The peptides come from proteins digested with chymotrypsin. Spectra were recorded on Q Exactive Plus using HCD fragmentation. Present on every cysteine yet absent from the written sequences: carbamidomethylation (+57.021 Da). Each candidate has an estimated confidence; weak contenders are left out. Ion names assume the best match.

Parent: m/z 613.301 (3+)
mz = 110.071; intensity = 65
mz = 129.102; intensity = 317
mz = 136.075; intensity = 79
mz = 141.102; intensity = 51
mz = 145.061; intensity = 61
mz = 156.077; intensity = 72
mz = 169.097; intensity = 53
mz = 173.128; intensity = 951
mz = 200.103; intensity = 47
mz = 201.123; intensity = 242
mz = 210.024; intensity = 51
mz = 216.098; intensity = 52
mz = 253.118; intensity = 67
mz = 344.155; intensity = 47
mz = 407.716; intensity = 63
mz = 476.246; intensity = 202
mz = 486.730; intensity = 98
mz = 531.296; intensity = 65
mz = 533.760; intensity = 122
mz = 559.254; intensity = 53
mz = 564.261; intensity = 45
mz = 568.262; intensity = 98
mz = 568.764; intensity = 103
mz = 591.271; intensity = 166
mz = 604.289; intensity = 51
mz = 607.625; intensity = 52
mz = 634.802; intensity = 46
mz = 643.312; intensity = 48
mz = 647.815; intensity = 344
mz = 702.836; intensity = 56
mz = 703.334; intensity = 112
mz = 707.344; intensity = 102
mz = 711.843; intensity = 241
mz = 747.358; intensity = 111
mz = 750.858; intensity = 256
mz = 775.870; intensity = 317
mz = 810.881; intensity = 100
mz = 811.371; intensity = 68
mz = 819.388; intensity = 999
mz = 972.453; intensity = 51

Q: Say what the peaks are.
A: 156.077: y1; 476.246: y8++; 533.760: y9++; 591.271: y10++; 647.815: y11++; 711.843: y12++; 747.358: y13++; 775.870: y14++; 819.388: y15++; 201.123: b2; 702.836: y12-H2O++; 703.334: y12-NH3++; 810.881: y15-NH3++; 173.128: a2; 607.625: prec-NH3+++; 145.061: internal SG; 200.103: internal AQ; 216.098: internal SGA; 344.155: internal SGAQ; 110.071: imm(H)

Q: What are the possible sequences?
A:
#1 SLSGAQIDDNNPRRTGH 0.99

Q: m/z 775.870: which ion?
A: That peak, m/z 775.870, is y14++: the last 14 residues (GAQIDDNNPRRTGH), charge 2+.

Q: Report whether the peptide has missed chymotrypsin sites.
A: 1 in total, after L2.

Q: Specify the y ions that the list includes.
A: y1, y8, y9, y10, y11, y12, y13, y14 and y15.

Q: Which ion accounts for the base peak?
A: Identity of m/z 819.388: y15++ - the last 15 residues (SGAQIDDNNPRRTGH), charge 2+.